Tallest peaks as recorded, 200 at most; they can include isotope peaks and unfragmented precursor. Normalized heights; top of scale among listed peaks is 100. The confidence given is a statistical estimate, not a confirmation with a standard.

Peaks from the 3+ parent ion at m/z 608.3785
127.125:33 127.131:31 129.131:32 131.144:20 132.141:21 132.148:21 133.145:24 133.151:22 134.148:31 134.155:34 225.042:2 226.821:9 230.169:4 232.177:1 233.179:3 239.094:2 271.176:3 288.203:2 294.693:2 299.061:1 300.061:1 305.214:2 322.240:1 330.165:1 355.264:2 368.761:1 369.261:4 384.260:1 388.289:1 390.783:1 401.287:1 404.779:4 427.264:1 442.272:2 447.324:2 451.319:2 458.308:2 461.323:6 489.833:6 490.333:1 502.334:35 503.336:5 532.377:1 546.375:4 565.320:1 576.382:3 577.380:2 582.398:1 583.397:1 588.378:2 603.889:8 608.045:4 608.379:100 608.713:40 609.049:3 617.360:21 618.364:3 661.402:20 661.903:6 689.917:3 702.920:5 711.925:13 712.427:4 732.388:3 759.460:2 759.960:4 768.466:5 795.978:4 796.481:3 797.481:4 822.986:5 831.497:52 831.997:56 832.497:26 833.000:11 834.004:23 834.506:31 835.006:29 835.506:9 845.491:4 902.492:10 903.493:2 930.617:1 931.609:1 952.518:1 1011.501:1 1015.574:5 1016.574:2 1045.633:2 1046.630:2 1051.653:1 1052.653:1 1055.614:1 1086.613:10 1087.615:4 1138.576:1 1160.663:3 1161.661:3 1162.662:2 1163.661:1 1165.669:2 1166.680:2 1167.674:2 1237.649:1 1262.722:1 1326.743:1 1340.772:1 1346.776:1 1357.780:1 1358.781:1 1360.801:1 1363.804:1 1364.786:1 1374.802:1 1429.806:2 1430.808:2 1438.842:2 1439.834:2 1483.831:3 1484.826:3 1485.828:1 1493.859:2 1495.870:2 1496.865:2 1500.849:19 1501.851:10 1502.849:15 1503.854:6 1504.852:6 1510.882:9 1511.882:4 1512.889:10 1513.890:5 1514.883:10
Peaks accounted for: 288.203: y2+, 401.287: y3+, 502.334: y4+, 617.360: y5+, 732.388: y6+, 902.492: y8+, 1015.574: y9+, 1086.613: y10+, 369.261: b1++, 404.779: b2++, 461.323: b3++, 489.833: b4++, 546.375: b5++, 603.889: b6++, 661.402: b7++, 711.925: b8++, 768.466: b9++, 271.176: y2-NH3+, 384.260: y3-NH3+, 702.920: b8-H2O++, 759.460: b9-H2O++, 759.960: b9-NH3++, 608.379: p+++, 330.165: DTL internal, 305.214: cleaved tag, 127.125: reporter, 127.131: reporter, 129.131: reporter, 131.144: reporter, 132.141: reporter, 132.148: reporter, 133.145: reporter, 133.151: reporter, 134.148: reporter, 134.155: reporter, 490.333: b4++ isotope, 503.336: y4+ isotope, 608.713: p+++ isotope, 609.049: p+++ 2nd isotope, 618.364: y5+ isotope, 661.903: b7++ isotope, 712.427: b8++ isotope, 903.493: y8+ isotope, 1016.574: y9+ isotope, 1087.615: y10+ isotope
Sequences that fit:
1. (+304.21)-K(+304.21)ALGIDDTLIR, high, 99%
Mods: a TMTpro tag on the N-terminus and a TMTpro tag on K1 | Bonds covered: 9 of 10 | Neutral mass: 1822.114 Da

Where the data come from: Derived from Bdellovibrio bacteriovorus HD100. Sample details: strain: HD100 and K-12 MG1655; material: cell pellet; genotype: wild type; medium: Ca/HEPES buffer. Enzyme: trypsin. Source instrument: Orbitrap Fusion Lumos.